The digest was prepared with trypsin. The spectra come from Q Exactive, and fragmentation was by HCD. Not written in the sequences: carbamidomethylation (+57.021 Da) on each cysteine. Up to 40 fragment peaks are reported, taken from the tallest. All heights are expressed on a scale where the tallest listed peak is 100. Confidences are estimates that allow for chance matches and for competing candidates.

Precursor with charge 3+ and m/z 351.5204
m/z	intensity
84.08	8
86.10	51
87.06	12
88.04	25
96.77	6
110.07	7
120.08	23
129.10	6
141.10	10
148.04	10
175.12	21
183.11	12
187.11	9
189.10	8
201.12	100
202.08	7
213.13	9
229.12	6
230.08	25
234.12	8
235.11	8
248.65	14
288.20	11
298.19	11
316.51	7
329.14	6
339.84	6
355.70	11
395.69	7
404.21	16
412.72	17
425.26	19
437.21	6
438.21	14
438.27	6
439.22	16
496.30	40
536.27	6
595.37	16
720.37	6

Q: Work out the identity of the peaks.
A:
175.12,y1 +R
288.20,y2 +L
425.26,y3 +H
213.13,y3 2+
496.30,y4 +A
248.65,y4 2+
595.37,y5 +V
298.19,y5 2+
355.70,y6 2+ +D
412.72,y7 2+ +N
229.12,b2 +DL
404.21,y7-NH3 2+
88.04,a1
201.12,a2
202.08,ND-CO internal
230.08,ND internal
329.14,NDV internal
86.10,immonium L/I
87.06,immonium N
110.07,immonium H

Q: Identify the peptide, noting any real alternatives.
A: DLNDVAHLR [confident]

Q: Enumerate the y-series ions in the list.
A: y1, y2, y3, y4, y5, y6 and y7.

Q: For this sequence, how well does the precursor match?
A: The calculated value is m/z 351.5210, and the resulting error is -1.6 ppm.

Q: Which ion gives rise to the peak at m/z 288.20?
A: Peak m/z 288.20 -> y2: the last 2 residues (LR), charge 1+.